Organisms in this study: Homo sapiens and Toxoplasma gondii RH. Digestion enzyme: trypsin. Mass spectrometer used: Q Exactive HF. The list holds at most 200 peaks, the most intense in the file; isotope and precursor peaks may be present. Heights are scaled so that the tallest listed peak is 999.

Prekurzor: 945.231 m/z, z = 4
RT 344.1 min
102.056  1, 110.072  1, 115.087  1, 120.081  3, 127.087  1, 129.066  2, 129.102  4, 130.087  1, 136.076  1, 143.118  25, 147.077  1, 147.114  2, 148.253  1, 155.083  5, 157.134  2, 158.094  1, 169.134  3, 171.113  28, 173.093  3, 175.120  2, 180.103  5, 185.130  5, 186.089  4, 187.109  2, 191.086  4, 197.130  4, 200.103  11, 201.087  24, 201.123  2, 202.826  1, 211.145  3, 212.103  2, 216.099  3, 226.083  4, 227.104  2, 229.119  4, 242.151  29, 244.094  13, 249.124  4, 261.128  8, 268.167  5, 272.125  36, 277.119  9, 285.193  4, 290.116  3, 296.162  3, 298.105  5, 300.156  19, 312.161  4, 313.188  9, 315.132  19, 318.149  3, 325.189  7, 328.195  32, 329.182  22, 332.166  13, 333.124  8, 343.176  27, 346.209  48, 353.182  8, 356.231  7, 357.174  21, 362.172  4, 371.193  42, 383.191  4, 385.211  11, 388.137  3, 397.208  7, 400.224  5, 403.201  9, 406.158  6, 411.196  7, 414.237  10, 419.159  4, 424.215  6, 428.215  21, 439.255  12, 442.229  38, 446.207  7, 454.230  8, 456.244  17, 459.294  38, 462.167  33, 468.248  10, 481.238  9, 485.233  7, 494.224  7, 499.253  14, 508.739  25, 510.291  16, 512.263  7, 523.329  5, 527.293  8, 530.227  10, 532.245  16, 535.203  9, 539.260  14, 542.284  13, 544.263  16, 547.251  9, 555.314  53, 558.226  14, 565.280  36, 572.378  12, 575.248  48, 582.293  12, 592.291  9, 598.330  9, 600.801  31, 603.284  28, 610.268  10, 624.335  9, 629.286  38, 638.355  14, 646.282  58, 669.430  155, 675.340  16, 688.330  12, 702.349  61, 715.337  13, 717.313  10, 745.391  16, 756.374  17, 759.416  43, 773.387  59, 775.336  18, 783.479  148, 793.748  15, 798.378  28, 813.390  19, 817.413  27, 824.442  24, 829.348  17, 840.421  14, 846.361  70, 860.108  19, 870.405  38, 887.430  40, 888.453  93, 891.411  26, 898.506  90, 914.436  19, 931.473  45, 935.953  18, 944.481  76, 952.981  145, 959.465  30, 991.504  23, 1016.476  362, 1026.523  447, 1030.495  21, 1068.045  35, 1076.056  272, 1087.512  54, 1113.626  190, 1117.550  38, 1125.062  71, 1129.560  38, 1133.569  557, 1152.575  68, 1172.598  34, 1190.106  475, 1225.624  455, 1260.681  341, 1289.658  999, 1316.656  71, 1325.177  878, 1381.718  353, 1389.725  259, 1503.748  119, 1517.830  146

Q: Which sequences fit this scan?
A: {"AVAEALM(+15.99)ANELAGAALDVFEEEKEFSKDNPLIQAK": "99%"}

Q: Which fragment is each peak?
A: y1 at 147.114, y3 at 346.209, y4 at 459.294, y5 at 572.378, y6 at 669.430, y7 at 783.479, y8 at 898.506, y10 at 1113.626, y11 at 1260.681, y12 at 1389.725, y13 at 1517.830, y13++ at 759.416, y15++ at 888.453, y16++ at 952.981, y17++ at 1026.523, y18++ at 1076.056, y19++ at 1133.569, y20++ at 1190.106, y20+++ at 793.748, y21++ at 1225.624, y21+++ at 817.413, y23++ at 1289.658, y23+++ at 860.108, y24++ at 1325.177, y25++ at 1381.718, b2 at 171.113, b3 at 242.151, b4 at 371.193, b5 at 442.229, b6 at 555.314, b7 at 702.349, b8 at 773.387, b9 at 887.430, b10 at 1016.476, b11 at 1129.560, y1-H2O at 129.102, y1-NH3 at 130.087, y2-NH3 at 201.123, y3-NH3 at 329.182, y19-NH3++ at 1125.062, y24-NH3++ at 1316.656, b4-H2O at 353.182, b5-H2O at 424.215, b7-CH4SO at 638.355, b9-NH3 at 870.405, a2 at 143.118, a5 at 414.237, a8 at 745.391, int AG at 129.066, int AL-CO at 157.134, int AN-CO at 158.094, int AE-CO at 173.093, int AL at 185.130, int AN at 186.089, int QA at 200.103, int AE at 201.087, int PL at 211.145, int NP at 212.103, int NE-CO at 216.099, int NE-H2O at 226.083, int LD at 229.119, int NE at 244.094, int FE-CO at 249.124, int LM(+15.99) at 261.128, int AEA at 272.125, int FE at 277.119, int VAE at 300.156, int IQA at 313.188, int ANE at 315.132, int NPL at 325.189, int ALM(+15.99) at 332.166, int M(+15.99)AN at 333.124, int NEL at 357.174, int DVF at 362.172, int AEAL at 385.211, int EEE at 388.137, int ALM(+15.99)A at 403.201, int ANEL at 428.215, int LM(+15.99)AN at 446.207, int M(+15.99)ANE at 462.167, int FEEE at 535.203, imm E at 102.056, imm F at 120.081